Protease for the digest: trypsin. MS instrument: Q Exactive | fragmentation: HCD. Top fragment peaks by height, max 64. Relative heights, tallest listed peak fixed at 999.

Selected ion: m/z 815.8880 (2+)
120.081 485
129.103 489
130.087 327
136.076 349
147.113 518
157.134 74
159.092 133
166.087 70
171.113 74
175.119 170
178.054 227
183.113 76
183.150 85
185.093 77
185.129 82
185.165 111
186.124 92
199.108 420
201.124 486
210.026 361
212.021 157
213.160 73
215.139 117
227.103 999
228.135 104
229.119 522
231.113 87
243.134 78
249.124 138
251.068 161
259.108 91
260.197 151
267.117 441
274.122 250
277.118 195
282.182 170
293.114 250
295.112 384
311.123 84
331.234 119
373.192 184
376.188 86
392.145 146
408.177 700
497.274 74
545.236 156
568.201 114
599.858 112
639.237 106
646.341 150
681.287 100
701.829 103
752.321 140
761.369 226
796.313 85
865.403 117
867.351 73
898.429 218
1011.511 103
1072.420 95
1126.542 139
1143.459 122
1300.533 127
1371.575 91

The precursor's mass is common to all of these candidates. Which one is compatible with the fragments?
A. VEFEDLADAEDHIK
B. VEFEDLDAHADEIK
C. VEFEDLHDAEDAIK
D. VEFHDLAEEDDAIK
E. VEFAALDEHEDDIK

Chosen: C (VEFEDLHDAEDAIK). In terms of matched b and y ions, the counts are 9 for A, 9 for B, 13 for C, 8 for D and 6 for E.

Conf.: 99%
Peak assignments: 229.119 -> b2, 147.113 -> y1, 129.103 -> y1-H2O, 201.124 -> a2, 120.081 -> Imm-F, 130.087 -> y1-NH3, 761.369 -> y7, 898.429 -> y8, 260.197 -> y2, 646.341 -> y6, 392.145 -> int(FED), 1126.542 -> y10, 1300.533 -> b11, 331.234 -> y3, 1011.511 -> y9, 701.829 -> y12²⁺, 1371.575 -> b12, 376.188 -> b3